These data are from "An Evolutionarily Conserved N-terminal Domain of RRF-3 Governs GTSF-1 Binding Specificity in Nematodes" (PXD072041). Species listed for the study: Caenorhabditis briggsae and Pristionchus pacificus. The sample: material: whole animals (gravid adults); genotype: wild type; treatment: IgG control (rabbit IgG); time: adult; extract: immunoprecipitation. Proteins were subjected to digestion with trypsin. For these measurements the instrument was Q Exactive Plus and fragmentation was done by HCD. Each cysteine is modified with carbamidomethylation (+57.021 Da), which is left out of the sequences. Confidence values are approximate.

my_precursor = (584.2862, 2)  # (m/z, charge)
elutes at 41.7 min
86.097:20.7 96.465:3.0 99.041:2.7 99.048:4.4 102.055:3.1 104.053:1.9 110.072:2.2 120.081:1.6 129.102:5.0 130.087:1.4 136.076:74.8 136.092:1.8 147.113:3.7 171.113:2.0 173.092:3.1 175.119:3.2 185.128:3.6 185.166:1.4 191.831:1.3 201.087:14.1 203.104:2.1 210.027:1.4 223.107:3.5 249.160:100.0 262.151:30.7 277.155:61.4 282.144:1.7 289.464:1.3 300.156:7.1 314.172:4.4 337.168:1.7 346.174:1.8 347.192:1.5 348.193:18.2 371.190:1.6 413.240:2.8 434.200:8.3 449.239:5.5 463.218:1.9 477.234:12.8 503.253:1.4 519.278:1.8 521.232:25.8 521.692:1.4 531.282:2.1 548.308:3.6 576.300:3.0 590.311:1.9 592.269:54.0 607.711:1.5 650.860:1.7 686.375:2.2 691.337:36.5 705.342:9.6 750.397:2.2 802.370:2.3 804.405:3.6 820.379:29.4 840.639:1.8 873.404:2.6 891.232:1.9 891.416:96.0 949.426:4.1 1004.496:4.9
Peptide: YLAEVASGDSR (99%)
Modified residues: none
Chemical formula: C49H78N14O19
Monoisotopic mass: 1166.5568 Da
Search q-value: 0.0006
Observed mass: 1166.558 Da
Labelled peaks: L/I immonium at 86.10 | E immonium at 102.06 | Y immonium at 136.08 | VA internal at 171.11 | AE-CO internal at 173.09 | y1 at 175.12 | LA internal at 185.13 | AE internal at 201.09 | a2 at 249.16 | y2 at 262.15 | b2 at 277.16 | AEV-H2O internal at 282.14 | AEV internal at 300.16 | LAE internal at 314.17 | y7-H2O^2 at 337.17 | y7^2 at 346.17 | b3 at 348.19 | AEVA internal at 371.19 | LAEV internal at 413.24 | y4 at 434.20 | a4 at 449.24 | b4 at 477.23 | y5 at 521.23 | a5 at 548.31 | b5 at 576.30 | y6 at 592.27 | y7 at 691.34 | y8-H2O at 802.37 | y8 at 820.38 | y9-H2O at 873.40 | y9 at 891.42 | y10 at 1004.50